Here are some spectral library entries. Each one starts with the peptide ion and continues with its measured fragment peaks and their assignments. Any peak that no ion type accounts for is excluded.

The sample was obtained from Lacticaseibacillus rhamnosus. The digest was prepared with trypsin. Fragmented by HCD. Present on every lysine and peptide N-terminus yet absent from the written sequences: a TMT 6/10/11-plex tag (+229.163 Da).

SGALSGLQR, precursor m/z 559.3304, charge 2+
815.482  37% b(7)
801.457  21% y(8)
787.488  16% a(7)
702.398  67% b(6)
673.398  8% y(6)
645.378  18% b(5)
550.328  25% prec-H2O(2+)
445.260  23% b(3)
317.202  17% b(1)
289.208  7% a(1)
286.151  22% y(2)-NH3
230.170  66% cleaved tag
175.119  100% y(1)
158.092  10% y(1)-NH3
112.087  9% R-NH3 immonium
ID confidence: very high, 99%